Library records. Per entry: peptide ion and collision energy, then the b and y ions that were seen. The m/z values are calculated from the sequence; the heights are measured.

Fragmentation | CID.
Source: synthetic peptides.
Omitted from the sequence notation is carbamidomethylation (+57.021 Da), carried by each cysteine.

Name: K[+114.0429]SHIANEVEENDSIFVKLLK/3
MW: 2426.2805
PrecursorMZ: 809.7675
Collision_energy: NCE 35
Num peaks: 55
251.192 3 y4(2+)
260.197 8 y2
290.664 2 b4(2+)
326.182 5 b5(2+)
330.177 13 b2
373.281 19 y3
374.260 9 y6(2+)
383.204 6 b6(2+)
430.802 9 y7(2+)
447.725 13 b7(2+)
467.236 9 b3
474.318 37 y8(2+)
497.259 26 b8(2+)
501.376 26 y4
531.832 12 y9(2+)
561.781 27 b9(2+)
580.320 25 b4
588.853 28 y10(2+)
600.444 24 y5
626.302 20 b10(2+)
651.357 21 b5
653.374 32 y11(2+)
683.323 12 b11(2+)
717.896 26 y12(2+)
740.837 21 b12(2+)
747.513 78 y6
765.400 47 b6
767.430 35 y13(2+)
784.353 22 b13(2+)
831.951 12 y14(2+)
840.895 14 b14(2+)
860.597 32 y7
888.973 10 y15(2+)
894.443 49 b7
914.429 47 b15(2+)
924.491 41 y16(2+)
947.629 46 y8
963.963 53 b16(2+)
981.033 19 y17(2+)
993.511 50 b8
1028.011 27 b17(2+)
1049.563 100 y18(2+)
1062.656 32 y9
1084.553 55 b18(2+)
1093.079 34 y19(2+)
1122.554 34 b9
1141.095 64 b19(2+)
1176.699 23 y10
1251.596 12 b10
1305.741 18 y11
1365.639 3 b11
1434.784 16 y12
1480.666 8 b12
1533.852 2 y13
1847.975 2 y16

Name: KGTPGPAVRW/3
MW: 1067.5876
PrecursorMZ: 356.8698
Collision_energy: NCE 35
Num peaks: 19
192.616 4 b4(2+)
205.097 6 y1
221.126 6 b5(2+)
230.637 6 y3(2+)
269.653 41 b6(2+)
287.171 4 b3
305.171 45 b7(2+)
314.682 100 y5(2+)
343.193 3 y6(2+)
361.198 6 y2
391.719 5 y7(2+)
432.756 16 b9(2+)
441.246 72 b5
442.243 19 y8(2+)
460.267 58 y3
470.754 4 y9(2+)
531.304 38 y4
609.336 7 b7
628.357 8 y5

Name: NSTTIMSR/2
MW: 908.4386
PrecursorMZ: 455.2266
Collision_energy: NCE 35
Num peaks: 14
175.119 8 y1
202.082 46 b2
262.151 17 y2
303.130 12 b3
354.689 25 y6(2+)
393.191 54 y3
398.205 25 y7(2+)
404.178 8 b4
506.276 33 y4
517.262 12 b5
607.323 75 y5
648.302 12 b6
708.371 100 y6
795.403 8 y7

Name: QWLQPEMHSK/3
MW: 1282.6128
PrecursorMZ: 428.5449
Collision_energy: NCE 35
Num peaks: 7
315.145 4 b2
364.673 100 y6(2+)
485.245 17 y8(2+)
502.244 8 y4
556.288 2 b4
569.261 4 b9(2+)
728.340 10 y6

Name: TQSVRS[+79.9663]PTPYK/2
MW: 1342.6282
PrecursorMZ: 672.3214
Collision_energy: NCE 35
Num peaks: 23
230.114 9 b2
303.168 1 y5(2+)
310.176 9 y2
317.146 3 b3
370.160 8 b6(2+)
407.229 71 y3
416.214 1 b4
418.687 4 b7(2+)
464.718 3 y7(2+)
469.211 3 b8(2+)
508.277 14 y4
514.252 3 y8(2+)
557.768 37 y9(2+)
572.315 34 b5
599.269 20 b10(2+)
605.329 100 y5
621.798 8 y10(2+)
739.313 29 b6
772.328 8 y6
928.429 6 y7
937.414 13 b8
1114.529 12 y9
1197.530 15 b10

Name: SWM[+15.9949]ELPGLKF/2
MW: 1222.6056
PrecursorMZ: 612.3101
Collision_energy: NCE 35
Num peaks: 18
274.119 14 b2
294.181 32 y2
407.265 2 y3
421.154 4 b3
464.287 5 y4
475.754 11 y8(2+)
529.771 6 b9(2+)
550.197 13 b4
561.340 100 y5
568.794 5 y9(2+)
663.281 47 b5
674.424 10 y6
760.333 3 b6
803.466 21 y7
817.355 2 b7
930.439 65 b8
950.502 42 y8
1058.534 4 b9

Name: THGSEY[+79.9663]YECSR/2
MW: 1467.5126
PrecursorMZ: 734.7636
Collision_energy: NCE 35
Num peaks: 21
239.114 18 b2
262.151 2 y2
296.135 4 b3
383.167 4 b4
422.182 7 y3
459.655 1 b7(2+)
512.210 4 b5
551.224 4 y4
587.200 2 y8(2+)
615.710 2 y9(2+)
647.708 1 b10(2+)
684.240 26 y10(2+)
714.288 8 y5
755.240 4 b6
918.303 5 b7
957.317 14 y6
1047.346 7 b8
1086.360 8 y7
1173.392 18 y8
1207.376 4 b9
1230.413 100 y9